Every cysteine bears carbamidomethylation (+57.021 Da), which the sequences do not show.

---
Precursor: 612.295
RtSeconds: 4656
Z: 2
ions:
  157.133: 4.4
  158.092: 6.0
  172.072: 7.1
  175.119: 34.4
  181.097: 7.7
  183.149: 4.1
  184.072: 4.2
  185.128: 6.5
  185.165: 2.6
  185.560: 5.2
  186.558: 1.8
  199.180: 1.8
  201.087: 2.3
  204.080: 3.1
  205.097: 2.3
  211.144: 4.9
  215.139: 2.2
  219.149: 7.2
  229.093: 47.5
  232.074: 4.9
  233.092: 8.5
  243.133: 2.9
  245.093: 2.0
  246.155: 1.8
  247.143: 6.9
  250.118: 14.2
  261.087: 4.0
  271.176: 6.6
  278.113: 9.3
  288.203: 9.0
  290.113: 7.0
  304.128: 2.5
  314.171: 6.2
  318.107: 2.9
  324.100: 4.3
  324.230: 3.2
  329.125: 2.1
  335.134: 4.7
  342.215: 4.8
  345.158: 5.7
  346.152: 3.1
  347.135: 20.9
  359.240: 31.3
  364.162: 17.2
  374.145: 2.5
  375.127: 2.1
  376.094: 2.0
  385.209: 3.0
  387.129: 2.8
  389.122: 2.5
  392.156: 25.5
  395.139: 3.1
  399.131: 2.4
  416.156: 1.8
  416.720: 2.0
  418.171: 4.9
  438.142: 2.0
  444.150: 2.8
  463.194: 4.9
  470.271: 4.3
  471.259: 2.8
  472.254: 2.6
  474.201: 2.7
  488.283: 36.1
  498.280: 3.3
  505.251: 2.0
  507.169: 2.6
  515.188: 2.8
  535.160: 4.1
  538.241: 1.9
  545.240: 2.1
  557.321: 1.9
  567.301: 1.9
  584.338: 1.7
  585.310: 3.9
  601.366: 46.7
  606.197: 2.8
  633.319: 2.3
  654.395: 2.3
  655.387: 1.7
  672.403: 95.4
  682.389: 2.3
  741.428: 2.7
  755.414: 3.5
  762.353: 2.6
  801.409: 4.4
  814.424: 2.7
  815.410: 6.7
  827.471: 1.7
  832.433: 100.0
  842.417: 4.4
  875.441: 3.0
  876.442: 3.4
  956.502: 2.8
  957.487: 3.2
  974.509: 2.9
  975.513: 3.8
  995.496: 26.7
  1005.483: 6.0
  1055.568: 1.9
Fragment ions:
157.133 → int. AL-CO
158.092 → y_1-NH3
172.072 → int. GN
175.119 → y_1
185.128 → int. AL
201.087 → int. EA
204.080 → int. CA-CO
215.139 → int. LE-CO
229.093 → b_3
232.074 → int. CA
243.133 → int. LE
250.118 → int. NY-CO
271.176 → y_2-NH3
278.113 → int. NY
288.203 → y_2
314.171 → int. ALE
324.100 → int. YC
335.134 → int. GNY
342.215 → y_3-NH3
345.158 → int. CAL
359.240 → y_3
364.162 → a_4
374.145 → b_4-H2O
375.127 → b_4-NH3
385.209 → int. ALEA
392.156 → b_4
395.139 → int. YCA
416.720 → y_7^2
438.142 → int. NYC
470.271 → y_4-H2O
471.259 → y_4-NH3
474.201 → int. CALE
488.283 → y_4
535.160 → b_5-NH3
584.338 → y_5-NH3
601.366 → y_5
606.197 → b_6-NH3
654.395 → y_6-H2O
672.403 → y_6
814.424 → y_7-H2O
815.410 → y_7-NH3
832.433 → y_7
995.496 → y_8
Assignment: GGNYCALEALR
Conf.: 99%
Competing matches: -
PTMs: only the fixed ones
Molecular formula: C51H82N16O17S
Calculated mass: 1222.5765 Da
Neutral mass: 1222.575 Da
Order taken from the database: G1-N3
Another precursor seems to contribute: FVVLEQGAMAR, charge 2, m/z 610.83; its peaks: y_2 246.155, b_2 247.143, y_5 505.251, y_7 762.353, y_8 875.441, y_9 974.509

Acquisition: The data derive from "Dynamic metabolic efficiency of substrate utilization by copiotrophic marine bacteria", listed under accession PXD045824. The study's record names Alteromonas macleodii and Ruegeria pomeroyi DSS-3. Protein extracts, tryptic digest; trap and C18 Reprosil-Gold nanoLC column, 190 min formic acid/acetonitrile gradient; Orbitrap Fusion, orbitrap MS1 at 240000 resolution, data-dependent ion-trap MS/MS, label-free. Experimental condition: strain: DSS-3; material: cells; medium: glucose + acetate. Digestion: trypsin. Data acquired on Orbitrap Fusion.